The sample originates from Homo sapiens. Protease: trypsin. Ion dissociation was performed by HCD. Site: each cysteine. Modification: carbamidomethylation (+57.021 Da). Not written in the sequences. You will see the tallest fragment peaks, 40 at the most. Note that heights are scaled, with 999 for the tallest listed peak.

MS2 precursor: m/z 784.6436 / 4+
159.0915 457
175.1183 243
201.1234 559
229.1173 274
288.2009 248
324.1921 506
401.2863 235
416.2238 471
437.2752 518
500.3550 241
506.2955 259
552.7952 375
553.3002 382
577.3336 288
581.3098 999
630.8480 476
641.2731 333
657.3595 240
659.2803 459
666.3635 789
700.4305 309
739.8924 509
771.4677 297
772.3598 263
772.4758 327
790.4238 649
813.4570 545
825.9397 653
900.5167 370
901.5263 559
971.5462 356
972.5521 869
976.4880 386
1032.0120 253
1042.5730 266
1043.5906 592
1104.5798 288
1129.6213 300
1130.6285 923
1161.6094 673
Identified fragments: 581.3098 [y12^2+]; 666.3635 [y14^2+]; 1161.6094 [y12]; 825.9397 [y17^2+]; 790.4238 [y16^2+]; 201.1234 [a2]; 813.4570 [y8]; 739.8924 [y15^2+]; 630.8480 [y13^2+]; 416.2238 [y4]; 659.2803 [b6]; 159.0915 [immonium W]; 976.4880 [y19^2+]; 553.3002 [y11^2+ 13C]; 552.7952 [y11^2+]; 641.2731 [b6-18]; 1104.5798 [y11]; 229.1173 [b2]; 772.3598 [b7]; 1032.0120 [y20-17^2+]; 175.1183 [y1]; 657.3595 [y6]
Possible sequences:
  DLTEEAIGGAVQDWATFAVGPGHGVQLPSGR: almost certain, 99%
Precursor mass error: +1.0 ppm
Matched intensity: 58%
Backbone bonds with an ion: 15 of 30
Protein match: Sialidase-4 (NEU4, Q8WWR8)
Protein positions: 141-171
Observed mass: 3134.545 Da